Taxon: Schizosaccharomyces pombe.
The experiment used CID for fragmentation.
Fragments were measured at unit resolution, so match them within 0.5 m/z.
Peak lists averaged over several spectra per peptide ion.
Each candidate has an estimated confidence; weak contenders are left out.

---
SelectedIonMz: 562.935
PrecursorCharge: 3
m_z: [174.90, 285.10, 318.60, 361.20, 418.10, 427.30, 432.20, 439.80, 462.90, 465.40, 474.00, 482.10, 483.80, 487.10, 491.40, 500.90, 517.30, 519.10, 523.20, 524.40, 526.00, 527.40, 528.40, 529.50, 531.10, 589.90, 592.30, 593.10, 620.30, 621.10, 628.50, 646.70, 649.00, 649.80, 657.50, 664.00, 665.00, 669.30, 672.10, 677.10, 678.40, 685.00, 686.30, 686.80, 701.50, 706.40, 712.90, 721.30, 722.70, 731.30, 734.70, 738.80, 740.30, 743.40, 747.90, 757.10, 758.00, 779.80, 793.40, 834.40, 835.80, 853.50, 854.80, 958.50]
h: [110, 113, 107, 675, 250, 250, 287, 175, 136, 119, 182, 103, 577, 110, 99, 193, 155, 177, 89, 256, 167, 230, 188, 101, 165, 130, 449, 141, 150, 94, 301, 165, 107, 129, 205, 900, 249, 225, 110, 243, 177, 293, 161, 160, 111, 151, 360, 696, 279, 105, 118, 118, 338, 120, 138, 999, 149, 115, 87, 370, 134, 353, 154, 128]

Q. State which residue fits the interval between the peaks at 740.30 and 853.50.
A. The gap equals 113.20 and corresponds to leucine or isoleucine (L/I), which has a residue mass of 113.08.

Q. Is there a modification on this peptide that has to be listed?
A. Yes, this peptide carries carbamidomethylation on C11.

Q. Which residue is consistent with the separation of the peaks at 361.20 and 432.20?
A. The spacing comes out at 71.00. That corresponds to alanine (A), residue mass 71.04.

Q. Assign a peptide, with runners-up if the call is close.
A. HEGSSELLLEC[+57.0215]AWR
Est. probability: 0.99

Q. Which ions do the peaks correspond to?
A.
361.20,y2
432.20,y3
592.30,y4
721.30,y5
834.40,y6
531.10,y8++
740.30,b7
853.50,b8
427.30,b8++
483.80,b9++
628.50,b11++
664.00,b12++
757.10,b13++

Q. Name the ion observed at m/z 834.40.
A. m/z 834.40 represents y6, namely the last 6 residues (LECAWR), charge 1+.

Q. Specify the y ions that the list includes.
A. y2, y3, y4, y5, y6 and y8.

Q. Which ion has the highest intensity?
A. Ion: b13++. m/z: 757.10. Corresponds to the first 13 residues (HEGSSELLLECAW), charge 2+.

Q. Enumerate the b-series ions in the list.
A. b7, b8, b9, b11, b12 and b13.